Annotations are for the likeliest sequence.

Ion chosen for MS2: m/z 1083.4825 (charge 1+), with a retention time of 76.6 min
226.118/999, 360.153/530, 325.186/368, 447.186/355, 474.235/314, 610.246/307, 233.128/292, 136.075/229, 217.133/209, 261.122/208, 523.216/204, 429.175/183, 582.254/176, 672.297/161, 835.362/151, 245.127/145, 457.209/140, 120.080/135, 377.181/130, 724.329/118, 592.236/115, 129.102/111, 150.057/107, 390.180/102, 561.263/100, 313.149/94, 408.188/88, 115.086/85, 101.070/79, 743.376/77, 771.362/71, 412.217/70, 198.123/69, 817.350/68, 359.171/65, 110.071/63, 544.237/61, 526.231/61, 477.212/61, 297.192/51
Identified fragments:
150.057  y1
377.181  y3
474.235  y4
561.263  y5
261.122  b2
408.188  b3
523.216  b4
610.246  b5
835.362  b7
359.171  y3-H2O
457.209  y4-NH3
544.237  y5-NH3
592.236  b5-H2O
817.350  b7-H2O
233.128  a2
582.254  a5
313.149  internal SPQ
325.186  internal PQV
360.153  internal PFD
412.217  internal SPQV
447.186  internal PFDS
672.297  internal PFDSPQ
101.070  imm. Q
120.080  imm. F
136.075  imm. Y
Sequence: YPFDSPQVM
Confidence: very strong
PTMs: none
Formula: C50H70N10O15S
Bond coverage: 7 of 8
Source protein: Ubiquitin-conjugating enzyme E2 W (UBE2W, Q96B02)
Protein positions: 64-72
Residues whose order the peaks leave open: Y1-P2

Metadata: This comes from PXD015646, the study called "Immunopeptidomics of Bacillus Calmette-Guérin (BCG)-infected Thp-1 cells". Sample conditions: organism: Homo sapiens infected with Mycobacterium bovis BCG; strain: THP-1; material: macrophage-like cells (PMA-differentiated); treatment: infection with BCG-GFP; extract: HLA class I-bound peptides (W6/32 immunoprecipitation); fraction: pooled even HPLC fractions. No enzymatic digestion preceded the measurement of these peptides. The mass spectrometer was Orbitrap Fusion Lumos.